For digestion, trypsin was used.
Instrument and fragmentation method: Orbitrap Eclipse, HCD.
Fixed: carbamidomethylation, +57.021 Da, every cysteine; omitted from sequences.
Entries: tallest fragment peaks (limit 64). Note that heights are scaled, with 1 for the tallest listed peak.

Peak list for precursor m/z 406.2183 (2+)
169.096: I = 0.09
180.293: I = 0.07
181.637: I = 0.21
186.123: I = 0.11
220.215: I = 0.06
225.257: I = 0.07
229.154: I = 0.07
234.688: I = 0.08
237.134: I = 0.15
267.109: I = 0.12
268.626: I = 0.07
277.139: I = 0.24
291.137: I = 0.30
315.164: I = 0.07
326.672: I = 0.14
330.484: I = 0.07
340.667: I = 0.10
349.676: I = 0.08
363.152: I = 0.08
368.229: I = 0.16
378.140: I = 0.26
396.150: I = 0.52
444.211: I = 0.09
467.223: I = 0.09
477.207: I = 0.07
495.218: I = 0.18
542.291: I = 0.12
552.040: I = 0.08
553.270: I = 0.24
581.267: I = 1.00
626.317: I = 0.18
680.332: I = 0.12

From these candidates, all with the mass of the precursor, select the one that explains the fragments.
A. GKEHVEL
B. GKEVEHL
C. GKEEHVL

C (GKEEHVL).

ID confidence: fairly confident
Ions assigned: 169.096 -> b2-NH3; 186.123 -> b2; 237.134 -> HV internal; 267.109 -> EH internal; 291.137 -> b5^2+; 315.164 -> b3; 340.667 -> b6^2+; 368.229 -> y3; 378.140 -> EEH-H2O internal; 396.150 -> EEH internal; 444.211 -> b4; 495.218 -> EEHV internal; 553.270 -> a5; 581.267 -> b5; 626.317 -> y5; 680.332 -> b6